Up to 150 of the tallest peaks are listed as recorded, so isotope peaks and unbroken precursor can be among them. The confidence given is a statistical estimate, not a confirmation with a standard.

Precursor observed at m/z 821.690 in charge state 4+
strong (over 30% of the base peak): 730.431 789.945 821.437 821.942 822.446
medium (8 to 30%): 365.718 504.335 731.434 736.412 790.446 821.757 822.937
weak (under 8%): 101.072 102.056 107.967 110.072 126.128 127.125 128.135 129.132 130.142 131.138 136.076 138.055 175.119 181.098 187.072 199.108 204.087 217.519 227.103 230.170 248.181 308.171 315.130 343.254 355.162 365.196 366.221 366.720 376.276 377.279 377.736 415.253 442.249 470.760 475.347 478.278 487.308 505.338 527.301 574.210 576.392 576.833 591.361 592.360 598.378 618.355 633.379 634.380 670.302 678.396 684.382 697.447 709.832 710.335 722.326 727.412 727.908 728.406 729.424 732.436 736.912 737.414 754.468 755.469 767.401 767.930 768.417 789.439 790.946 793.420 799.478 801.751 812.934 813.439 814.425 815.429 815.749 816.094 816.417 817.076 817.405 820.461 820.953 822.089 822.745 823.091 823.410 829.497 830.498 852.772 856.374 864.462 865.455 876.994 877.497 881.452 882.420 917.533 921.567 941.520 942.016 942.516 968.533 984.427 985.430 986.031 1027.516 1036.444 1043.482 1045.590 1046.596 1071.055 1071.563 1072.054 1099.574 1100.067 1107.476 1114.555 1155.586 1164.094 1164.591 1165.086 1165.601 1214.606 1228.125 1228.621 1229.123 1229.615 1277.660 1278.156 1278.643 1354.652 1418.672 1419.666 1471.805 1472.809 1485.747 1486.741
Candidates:
1) LGHGLLSGEYSK[TMT6plex]PALESGDGEQVPEQK[TMT6plex]	near certain, 99%
Elemental formula: C138[13C]8H233N35[15N]2O48; Calculated mass: 3282.7138 Da; Intensity explained: 36%; Bond coverage: 20 of 26; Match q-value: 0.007; Source protein: Ubiquitin carboxyl-terminal hydrolase (Usp5, A6ILL7); Protein positions: 380-406; Neutral mass: 3282.731 Da; Residues whose order the peaks leave open: G2-H3, G8-E9, P13-L15, S17-D19
Peak assignments: 101.072 Imm-Q, 102.056 Imm-E, 110.072 Imm-H, 126.128 tag reporter, 127.125 tag reporter, 128.135 tag reporter, 129.132 tag reporter, 130.142 tag reporter, 131.138 tag reporter, 136.076 Imm-Y, 187.072 int(GE), 199.108 int(PE-CO), 227.103 int(PE), 230.170 tag ion, 308.171 b3, 315.130 int(GEQ), 355.162 int(PEQ), 365.196 b4, 365.718 y4++, 366.221 y4++ 13C, 366.720 y4++ 13C2, 376.276 y1, 377.279 y1 13C, 415.253 y5++, 478.278 b5, 487.308 y2-NH3, 504.335 y2, 505.338 y2 13C, 591.361 b6, 592.360 b6 13C, 633.379 y3, 634.380 y3 13C, 678.396 b7, 727.412 b12-H2O++, 727.908 b12-H2O++ 13C, 728.406 b12-H2O++ 13C2, 730.431 y4, 731.434 y4 13C, 732.436 y4 13C2, 736.412 b12++, 736.912 b12++ 13C, 737.414 b12++ 13C2, 793.420 y26++++, 829.497 y5, 830.498 y5 13C, 864.462 b9, 876.994 b15++, 877.497 b15++ 13C, 941.520 b16++, 942.016 b16++ 13C, 942.516 b16++ 13C2, 1027.516 b10, 1071.055 b19++, 1071.563 b19++ 13C, 1099.574 b20++, 1100.067 b20++ 13C, 1114.555 b11, 1155.586 b21-NH3++, 1164.094 b21++, 1164.591 b21++ 13C, 1165.086 b21++ 13C2, 1228.125 b22++, 1228.621 b22++ 13C, 1229.123 b22++ 13C2, 1229.615 b22++ 13C3, 1277.660 b23++, 1278.156 b23++ 13C, 1471.805 b12, 1472.809 b12 13C

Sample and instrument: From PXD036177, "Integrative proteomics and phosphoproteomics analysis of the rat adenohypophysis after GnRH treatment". The sample comes from Rattus norvegicus. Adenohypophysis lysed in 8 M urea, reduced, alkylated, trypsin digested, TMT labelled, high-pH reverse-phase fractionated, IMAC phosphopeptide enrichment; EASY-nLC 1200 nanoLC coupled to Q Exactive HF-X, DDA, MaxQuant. Cleaved with trypsin. Precursor fragmentation: HCD.